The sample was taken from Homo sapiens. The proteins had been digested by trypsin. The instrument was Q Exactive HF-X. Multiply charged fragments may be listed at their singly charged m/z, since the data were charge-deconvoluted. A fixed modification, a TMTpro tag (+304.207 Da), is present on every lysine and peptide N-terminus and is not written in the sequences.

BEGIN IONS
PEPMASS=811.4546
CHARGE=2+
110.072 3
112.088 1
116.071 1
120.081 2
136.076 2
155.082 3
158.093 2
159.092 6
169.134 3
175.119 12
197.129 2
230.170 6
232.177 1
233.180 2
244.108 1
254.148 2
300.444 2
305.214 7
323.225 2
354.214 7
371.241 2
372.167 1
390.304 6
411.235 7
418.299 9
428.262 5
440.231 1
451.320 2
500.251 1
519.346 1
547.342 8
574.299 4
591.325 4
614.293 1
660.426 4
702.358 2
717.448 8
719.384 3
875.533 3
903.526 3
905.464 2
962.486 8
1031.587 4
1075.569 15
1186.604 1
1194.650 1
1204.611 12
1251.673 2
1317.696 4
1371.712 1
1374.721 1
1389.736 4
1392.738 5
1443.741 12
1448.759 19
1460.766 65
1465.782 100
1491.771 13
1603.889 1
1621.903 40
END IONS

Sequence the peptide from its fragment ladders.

From precursor m/z 811.4546 and charge 2+, the neutral mass comes to 1620.895 Da.

Reading the y ions from the C-terminus, with water plus a proton (19.018) as the start:
y1 175.119: +156.101 = R
y3 371.241: +196.122 = tentatively P + V, order unknown
y4 428.262: +57.021 = G
y5 591.325: +163.063 = Y
y6 719.384: +128.059 = Q
y7 905.464: +186.080 = W
y8 962.486: +57.022 = G
y9 1075.569: +113.083 = L/I
y10 1204.611: +129.042 = E
Last y ion to MH+: 417.29 = L/I with the terminal +304.21

The b ladder begins at 1.007 (a proton) and is read from the N-terminus:
b1 418.299: +417.292 = L/I with the terminal +304.21
b2 547.342: +129.043 = E
b3 660.426: +113.084 = L/I
b4 717.448: +57.022 = G
b5 903.526: +186.078 = W
b6 1031.587: +128.061 = Q
b7 1194.650: +163.063 = Y
b8 1251.673: +57.023 = G
Beyond the last b ion, up to the whole peptide (MH+, less water): 352.22 = a gap (residues unknown)

The steps fix LELGWQYG(196.122 Da)R, where a mass stands for residues that they leave open. Mass does not tell L from I, so L stands for either.

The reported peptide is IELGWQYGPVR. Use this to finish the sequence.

196.122 = PV (calculated 196.121)
Whole peptide: calculated 1620.895 Da, measured 1620.895.

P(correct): 0.99
Fragment annotation: 1621.903 [precursor] | 1075.569 [y9] | 175.119 [y1] | 1204.611 [y10] | 418.299 [b1] | 962.486 [y8] | 717.448 [b4] | 547.342 [b2] | 411.235 [y4-NH3] | 305.214 [tag ion] | 354.214 [y3-NH3] | 390.304 [a1] | 159.092 [imm W] | 428.262 [y4] | 591.325 [y5] | 1031.587 [b6] | 660.426 [b3] | 574.299 [y5-NH3] | 875.533 [a5] | 903.526 [b5] | 719.384 [y6] | 136.076 [imm Y] | 905.464 [y7] | 1251.673 [b8] | 371.241 [y3] | 702.358 [y6-NH3] | 254.148 [internal GPV] | 158.093 [y1-NH3] | 519.346 [a2] | 372.167 [internal GWQ] | 1186.604 [y10-H2O] | 112.088 [imm R-NH3] | 1194.650 [b7]